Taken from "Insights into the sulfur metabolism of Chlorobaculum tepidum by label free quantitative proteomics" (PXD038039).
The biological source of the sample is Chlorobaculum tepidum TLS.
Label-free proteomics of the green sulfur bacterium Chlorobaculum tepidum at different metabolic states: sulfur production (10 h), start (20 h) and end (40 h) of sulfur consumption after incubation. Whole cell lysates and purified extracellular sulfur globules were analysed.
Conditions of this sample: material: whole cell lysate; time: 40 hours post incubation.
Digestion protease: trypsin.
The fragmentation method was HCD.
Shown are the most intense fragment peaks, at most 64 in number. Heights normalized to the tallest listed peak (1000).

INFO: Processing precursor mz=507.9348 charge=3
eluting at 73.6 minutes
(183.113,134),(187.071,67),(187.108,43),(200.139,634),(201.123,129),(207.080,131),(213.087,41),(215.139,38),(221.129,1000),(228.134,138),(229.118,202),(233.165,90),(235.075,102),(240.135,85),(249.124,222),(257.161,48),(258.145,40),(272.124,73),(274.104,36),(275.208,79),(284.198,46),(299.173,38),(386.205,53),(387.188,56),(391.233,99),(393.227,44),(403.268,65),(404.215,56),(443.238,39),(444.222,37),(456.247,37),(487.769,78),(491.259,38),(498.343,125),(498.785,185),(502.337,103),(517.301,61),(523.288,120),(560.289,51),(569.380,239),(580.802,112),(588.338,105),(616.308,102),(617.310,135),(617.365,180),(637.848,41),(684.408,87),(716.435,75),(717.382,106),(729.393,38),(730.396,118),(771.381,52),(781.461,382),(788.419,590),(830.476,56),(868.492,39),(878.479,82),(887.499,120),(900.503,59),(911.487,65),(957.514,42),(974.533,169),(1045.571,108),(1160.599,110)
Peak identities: y(2) (275.208), y(3) (403.268), y(4) (502.337), y(5) (617.365), y(6) (716.435), y(7) (830.476), y(8) (887.499), y(9) (974.533), y(9)²⁺ (487.769), y(10) (1045.571), y(10)²⁺ (523.288), y(11) (1160.599), y(11)²⁺ (580.802), b(2) (249.124), y(9)-NH3 (957.514), a(2) (221.129), int. DAS (274.104), int. IDAS (387.188)
Leading candidate: TFIDASGNVDVQKK (prob. 0.99)
Precursor error: -0.6 ppm
Intensity explained: 35%
Cleavages seen: 11 of 13
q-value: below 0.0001
Species: Chlorobaculum tepidum
Precursor neutral mass: 1520.783 Da
Order not fixed by the main ion series: T1-F2